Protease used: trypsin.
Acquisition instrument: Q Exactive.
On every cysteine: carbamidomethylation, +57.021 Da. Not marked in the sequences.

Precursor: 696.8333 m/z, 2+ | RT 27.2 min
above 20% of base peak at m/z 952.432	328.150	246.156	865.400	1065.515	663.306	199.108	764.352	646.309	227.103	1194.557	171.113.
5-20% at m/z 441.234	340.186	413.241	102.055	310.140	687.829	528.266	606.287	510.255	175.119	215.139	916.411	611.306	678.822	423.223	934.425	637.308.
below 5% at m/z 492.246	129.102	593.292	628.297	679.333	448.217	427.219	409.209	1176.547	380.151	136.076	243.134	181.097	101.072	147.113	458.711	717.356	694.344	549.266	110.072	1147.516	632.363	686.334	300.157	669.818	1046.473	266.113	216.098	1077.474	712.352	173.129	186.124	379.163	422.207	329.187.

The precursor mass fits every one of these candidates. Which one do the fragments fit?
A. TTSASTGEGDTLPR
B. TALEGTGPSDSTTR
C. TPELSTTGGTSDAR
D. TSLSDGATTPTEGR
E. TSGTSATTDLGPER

Answer: C

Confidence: 99%
Peak assignments: 102.055 Imm-E, 171.113 a2, 175.119 y1, 181.097 b2-H2O, 199.108 b2, 215.139 internal EL-CO, 216.098 internal TGG, 227.103 internal PE, 243.134 internal EL, 246.156 y2, 300.157 a3, 310.140 b3-H2O, 328.150 b3, 340.186 internal PEL, 413.241 a4, 423.223 b4-H2O, 427.219 internal PELS, 441.234 b4, 448.217 y4, 510.255 b5-H2O, 528.266 b5, 549.266 y5, 606.287 y6, 611.306 b6-H2O, 637.308 y13-H2O(2+), 646.309 y13(2+), 663.306 y7, 687.829 prec-H2O(2+), 712.352 b7-H2O, 764.352 y8, 865.400 y9, 934.425 y10-H2O, 952.432 y10, 1065.515 y11, 1147.516 b12, 1176.547 y12-H2O, 1194.557 y12